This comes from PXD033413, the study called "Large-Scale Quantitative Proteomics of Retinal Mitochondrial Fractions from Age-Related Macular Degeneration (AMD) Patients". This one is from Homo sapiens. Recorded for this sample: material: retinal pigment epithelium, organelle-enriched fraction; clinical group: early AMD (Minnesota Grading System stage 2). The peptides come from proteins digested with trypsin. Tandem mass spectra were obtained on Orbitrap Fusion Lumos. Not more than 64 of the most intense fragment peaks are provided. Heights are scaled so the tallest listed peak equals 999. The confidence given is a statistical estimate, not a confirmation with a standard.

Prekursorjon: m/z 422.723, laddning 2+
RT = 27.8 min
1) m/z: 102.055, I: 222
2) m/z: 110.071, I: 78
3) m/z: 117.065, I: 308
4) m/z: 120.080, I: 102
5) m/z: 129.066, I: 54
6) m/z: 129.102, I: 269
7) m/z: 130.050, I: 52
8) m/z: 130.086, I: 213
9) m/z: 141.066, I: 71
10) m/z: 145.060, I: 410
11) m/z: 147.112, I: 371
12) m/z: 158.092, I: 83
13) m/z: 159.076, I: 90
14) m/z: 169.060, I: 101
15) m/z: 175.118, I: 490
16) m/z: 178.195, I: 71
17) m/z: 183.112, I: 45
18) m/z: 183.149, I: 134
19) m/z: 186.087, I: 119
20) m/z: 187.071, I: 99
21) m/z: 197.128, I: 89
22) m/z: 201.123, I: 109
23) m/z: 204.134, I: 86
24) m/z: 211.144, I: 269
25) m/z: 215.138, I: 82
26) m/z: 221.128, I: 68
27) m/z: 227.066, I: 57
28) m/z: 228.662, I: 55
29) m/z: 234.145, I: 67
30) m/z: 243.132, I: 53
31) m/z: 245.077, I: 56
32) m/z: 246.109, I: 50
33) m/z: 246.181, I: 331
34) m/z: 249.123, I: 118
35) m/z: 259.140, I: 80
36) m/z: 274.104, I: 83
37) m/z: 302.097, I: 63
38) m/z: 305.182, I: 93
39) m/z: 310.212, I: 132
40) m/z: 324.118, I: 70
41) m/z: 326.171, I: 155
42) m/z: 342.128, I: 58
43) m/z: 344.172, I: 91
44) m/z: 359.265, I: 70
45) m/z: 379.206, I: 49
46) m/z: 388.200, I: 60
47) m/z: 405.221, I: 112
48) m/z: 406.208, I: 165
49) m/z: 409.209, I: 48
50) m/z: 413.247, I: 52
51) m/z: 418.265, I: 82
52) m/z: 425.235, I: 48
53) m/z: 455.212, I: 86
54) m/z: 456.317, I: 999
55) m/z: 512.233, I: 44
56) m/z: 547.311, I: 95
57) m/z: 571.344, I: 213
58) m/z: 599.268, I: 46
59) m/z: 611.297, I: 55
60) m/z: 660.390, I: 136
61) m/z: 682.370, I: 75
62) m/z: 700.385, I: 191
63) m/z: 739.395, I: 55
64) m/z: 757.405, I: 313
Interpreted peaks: y1 +K at 147.112, y2 +V at 246.181, y3 +L at 359.265, y4 +P at 456.317, y4^2 at 228.662, y5 +D at 571.344, y6 +E at 700.385, y7 +G at 757.405, y7^2 at 379.206, b2 +SG at 145.060, b3 +E at 274.104, b6 +DPL at 599.268, y1-H2O at 129.102, y1-NH3 at 130.086, y6-H2O at 682.370, y7-H2O at 739.395, a2 at 117.065, a3 at 246.109, GE-CO internal at 159.076, GE-H2O internal at 169.060, PL-CO internal at 183.149, GE internal at 187.071, PL internal at 211.144, ED-H2O internal at 227.066, ED internal at 245.077, GED internal at 302.097, PLV internal at 310.212, EDP-H2O internal at 324.118, DPL internal at 326.171, EDP internal at 342.128, EDPL internal at 455.212, E immonium at 102.055
Sequence: SGEDPLVK
Est. probability: 99%
Modifications: none; Chemical formula: C36H61N9O14; Matched intensity: 65%; Observed mass: 843.431 Da